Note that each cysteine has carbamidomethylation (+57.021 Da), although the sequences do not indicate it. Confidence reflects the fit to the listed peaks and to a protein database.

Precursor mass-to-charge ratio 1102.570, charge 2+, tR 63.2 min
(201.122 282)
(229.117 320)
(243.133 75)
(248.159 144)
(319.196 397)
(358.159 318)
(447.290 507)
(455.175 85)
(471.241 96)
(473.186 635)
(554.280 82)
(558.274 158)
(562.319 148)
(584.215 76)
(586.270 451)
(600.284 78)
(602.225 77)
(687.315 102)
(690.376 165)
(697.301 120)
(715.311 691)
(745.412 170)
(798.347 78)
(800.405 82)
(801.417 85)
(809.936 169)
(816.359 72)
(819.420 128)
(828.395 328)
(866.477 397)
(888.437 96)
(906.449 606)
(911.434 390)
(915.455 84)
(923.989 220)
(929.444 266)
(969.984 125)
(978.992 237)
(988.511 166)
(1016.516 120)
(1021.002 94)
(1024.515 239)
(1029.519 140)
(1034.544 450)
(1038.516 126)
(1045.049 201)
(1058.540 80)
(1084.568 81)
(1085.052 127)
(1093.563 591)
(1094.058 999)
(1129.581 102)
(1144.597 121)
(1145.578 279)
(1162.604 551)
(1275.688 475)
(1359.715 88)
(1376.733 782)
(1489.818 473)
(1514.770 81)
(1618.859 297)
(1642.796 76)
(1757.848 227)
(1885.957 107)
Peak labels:
y2 +TK: 248.159
y3 +A: 319.196
y4 +K: 447.290
y5 +D: 562.319
y6 +Q: 690.376
y7 +E: 819.420
y8 +S: 906.449
y9 +K: 1034.544
y10 +Q: 1162.604
y11 +I: 1275.688
y12 +T: 1376.733
y13 +L: 1489.818
y13++: 745.412
y14 +E: 1618.859
y14++: 809.936
y15++ +L: 866.477
y16++ +D: 923.989
y17++ +E: 988.511
y18++ +L: 1045.049
b2 +DL: 229.117
b3 +E: 358.159
b4 +D: 473.186
b5 +L: 586.270
b6 +E: 715.311
b7 +L: 828.395
b8 +T: 929.444
b15: 1757.848
b17++ +KA: 978.992
b18++ +T: 1029.519
y8-H2O: 888.437
y10-H2O: 1144.597
y10-NH3: 1145.578
y12-NH3: 1359.715
b4-H2O: 455.175
b6-H2O: 697.301
b8-H2O: 911.434
b9-H2O: 1024.515
b17-H2O++: 969.984
b18-NH3++: 1021.002
a2: 201.122
a5: 558.274
a6: 687.315
a7: 800.405
parent-H2O++: 1093.563
parent-NH3++: 1094.058
LE internal: 243.133
LEDL internal: 471.241
Proposed peptide: DLEDLELTIQKSEQDKATK [firm]
Modified residues: none
Chemical formula: C93H158N24O37
Bond coverage: 18 of 18
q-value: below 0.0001

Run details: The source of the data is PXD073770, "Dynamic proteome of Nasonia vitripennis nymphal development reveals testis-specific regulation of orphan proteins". Taxonomy: Nasonia vitripennis. Proteolysis was carried out with trypsin. The data come from Q Exactive HF.